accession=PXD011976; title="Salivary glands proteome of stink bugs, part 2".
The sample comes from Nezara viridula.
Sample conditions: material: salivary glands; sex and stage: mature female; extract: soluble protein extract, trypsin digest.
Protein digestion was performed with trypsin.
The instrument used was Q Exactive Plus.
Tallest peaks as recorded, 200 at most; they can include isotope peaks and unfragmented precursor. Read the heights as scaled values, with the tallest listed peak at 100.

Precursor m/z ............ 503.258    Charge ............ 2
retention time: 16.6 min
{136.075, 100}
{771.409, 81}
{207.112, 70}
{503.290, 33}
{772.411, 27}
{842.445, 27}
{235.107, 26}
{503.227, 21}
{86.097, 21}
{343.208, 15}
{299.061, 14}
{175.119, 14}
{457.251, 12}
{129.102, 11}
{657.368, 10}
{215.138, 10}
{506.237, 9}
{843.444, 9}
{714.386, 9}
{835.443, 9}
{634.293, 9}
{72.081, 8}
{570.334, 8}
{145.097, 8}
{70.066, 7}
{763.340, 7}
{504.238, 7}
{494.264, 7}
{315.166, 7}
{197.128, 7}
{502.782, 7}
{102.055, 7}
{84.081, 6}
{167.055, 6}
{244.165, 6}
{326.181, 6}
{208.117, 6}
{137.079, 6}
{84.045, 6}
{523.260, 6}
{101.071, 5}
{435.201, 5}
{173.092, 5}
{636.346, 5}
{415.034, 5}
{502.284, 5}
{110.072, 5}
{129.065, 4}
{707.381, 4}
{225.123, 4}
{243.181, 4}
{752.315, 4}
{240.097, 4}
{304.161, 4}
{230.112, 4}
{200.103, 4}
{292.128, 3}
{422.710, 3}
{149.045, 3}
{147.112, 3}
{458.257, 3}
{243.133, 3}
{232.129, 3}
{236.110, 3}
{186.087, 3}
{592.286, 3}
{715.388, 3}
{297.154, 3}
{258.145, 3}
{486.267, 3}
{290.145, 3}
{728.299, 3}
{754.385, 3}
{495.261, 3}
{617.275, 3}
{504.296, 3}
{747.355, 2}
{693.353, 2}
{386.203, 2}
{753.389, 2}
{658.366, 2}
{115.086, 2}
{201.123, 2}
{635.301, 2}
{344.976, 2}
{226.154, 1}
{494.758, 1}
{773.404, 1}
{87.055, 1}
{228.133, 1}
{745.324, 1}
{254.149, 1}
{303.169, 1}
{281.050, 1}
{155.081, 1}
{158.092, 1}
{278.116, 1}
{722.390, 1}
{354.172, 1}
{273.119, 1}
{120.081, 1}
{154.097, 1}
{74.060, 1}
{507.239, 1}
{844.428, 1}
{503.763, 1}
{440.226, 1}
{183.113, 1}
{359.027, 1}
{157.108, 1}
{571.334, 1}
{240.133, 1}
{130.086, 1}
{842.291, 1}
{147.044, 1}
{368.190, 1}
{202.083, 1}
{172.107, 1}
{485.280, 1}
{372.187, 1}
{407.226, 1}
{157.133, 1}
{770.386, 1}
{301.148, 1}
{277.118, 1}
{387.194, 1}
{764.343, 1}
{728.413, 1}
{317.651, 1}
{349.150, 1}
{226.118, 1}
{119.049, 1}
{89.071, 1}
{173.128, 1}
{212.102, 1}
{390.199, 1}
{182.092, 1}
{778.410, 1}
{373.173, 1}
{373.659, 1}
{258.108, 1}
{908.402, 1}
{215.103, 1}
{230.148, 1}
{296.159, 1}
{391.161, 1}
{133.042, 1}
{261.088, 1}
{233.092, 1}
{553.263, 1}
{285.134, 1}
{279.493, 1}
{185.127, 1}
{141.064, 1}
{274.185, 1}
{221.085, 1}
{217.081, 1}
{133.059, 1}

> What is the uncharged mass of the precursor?
In daltons, 1004.501, from (m/z − 1.00728) × 2.

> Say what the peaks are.
imm(P): 70.066
imm(L/I): 86.097
imm(N): 87.055
int(AG-CO): 101.071
int(AG): 129.065
imm(Y): 136.075
imm(Y) isotope: 137.079
y1-H2O: 157.108
y1-NH3: 158.092
int(SL-CO): 173.128
y1: 175.119
int(SL-H2O): 183.113
int(AGG): 186.087
int(SL): 201.123
int(GGS): 202.083
a2: 207.112
a2 isotope: 208.117
int(NP): 212.102
int(LN): 228.133
b2: 235.107
b2 isotope: 236.110
int(GSL-H2O): 240.133
int(GSL): 258.145
int(AGGS): 273.119
b3: 292.128
int(SLN-H2O): 297.154
int(SLN): 315.166
y3-NH3: 326.181
y3: 343.208
b4: 349.150
int(GSLN): 372.187
y4-NH3: 440.226
y4: 457.251
y4 isotope: 458.257
y5: 570.334
y5 isotope: 571.334
y6: 657.368
y6 isotope: 658.366
y7: 714.386
y7 isotope: 715.388
y8-NH3: 754.385
y8: 771.409
y8 isotope: 772.411
y9: 842.445
y9 isotope: 843.444

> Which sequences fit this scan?
YAGGSLNPAR
Match confidence: secure

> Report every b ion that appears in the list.
b2, b3 and b4.

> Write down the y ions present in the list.
y1, y3, y4, y5, y6, y7, y8 and y9.

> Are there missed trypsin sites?
The peptide contains none.

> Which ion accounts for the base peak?
m/z 136.075 is due to imm(Y), that is, the immonium ion of tyrosine.